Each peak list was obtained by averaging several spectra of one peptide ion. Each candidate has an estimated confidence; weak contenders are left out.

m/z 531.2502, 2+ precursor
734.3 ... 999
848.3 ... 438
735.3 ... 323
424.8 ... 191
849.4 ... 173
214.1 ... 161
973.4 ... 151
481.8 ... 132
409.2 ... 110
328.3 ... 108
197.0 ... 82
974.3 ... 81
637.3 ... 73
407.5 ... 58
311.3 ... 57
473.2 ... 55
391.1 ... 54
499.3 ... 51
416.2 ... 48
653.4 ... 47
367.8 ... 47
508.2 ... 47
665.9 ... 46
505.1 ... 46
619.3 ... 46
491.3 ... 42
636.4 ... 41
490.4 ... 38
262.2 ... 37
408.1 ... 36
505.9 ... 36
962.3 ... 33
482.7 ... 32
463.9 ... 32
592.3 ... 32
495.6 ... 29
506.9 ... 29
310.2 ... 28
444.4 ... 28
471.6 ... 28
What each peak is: 197.0 = b2-17, 214.1 = b2, 262.2 = y2, 328.3 = b3, 367.8 = y6(2+), 391.1 = y3-18, 408.1 = b4-17, 409.2 = y3, 424.8 = y7(2+), 481.8 = y8(2+), 491.3 = y4-17, 508.2 = y4, 619.3 = y5-18, 636.4 = b6-17, 637.3 = y5, 653.4 = b6, 734.3 = y6, 735.3 = y6 iso1, 848.3 = y7, 849.4 = y7 iso1
Putative peptide: VNNPEVM[Oxidation]DK
Assignment confidence: 0.99
Competing matches: n/a
Modified residues: oxidation on M7 | Chemical formula: C43H72N12O17S | Calculated mass: 1060.4859 Da | Explained intensity: 77% | Cleavages seen: 7 of 8 | Order not shown by the fragments: D8-K9

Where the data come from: Biological source: Escherichia coli. Fragmentation mode: CID. The fragment scans are low resolution (about ±0.5 m/z).